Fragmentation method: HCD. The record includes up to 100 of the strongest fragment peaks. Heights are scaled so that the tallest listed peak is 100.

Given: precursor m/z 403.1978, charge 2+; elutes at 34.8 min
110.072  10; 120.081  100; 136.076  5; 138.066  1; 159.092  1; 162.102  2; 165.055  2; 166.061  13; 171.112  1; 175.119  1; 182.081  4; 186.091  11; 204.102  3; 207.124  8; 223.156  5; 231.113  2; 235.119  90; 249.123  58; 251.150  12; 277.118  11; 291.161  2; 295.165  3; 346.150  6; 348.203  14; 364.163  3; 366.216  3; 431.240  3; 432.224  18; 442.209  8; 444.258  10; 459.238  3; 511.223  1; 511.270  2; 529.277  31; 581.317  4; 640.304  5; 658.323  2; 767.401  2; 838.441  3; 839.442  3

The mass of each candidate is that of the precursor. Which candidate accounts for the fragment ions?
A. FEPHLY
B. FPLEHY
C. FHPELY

The answer is A. Matching the b and y ions to the spectrum gives 7 for A, 2 for B and 4 for C.

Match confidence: almost certain
Labelled peaks:
110.072	imm H
120.081	imm F
136.076	imm Y
182.081	y1
207.124	internal-PH-CO
223.156	internal-HL-CO
235.119	internal-PH
249.123	a2
251.150	internal-HL
277.118	b2
295.165	y2
346.150	internal-EPH-H2O
348.203	internal-PHL
364.163	internal-EPH
432.224	y3
511.223	b4
511.270	y4-H2O
529.277	y4
640.304	y5-H2O
658.323	y5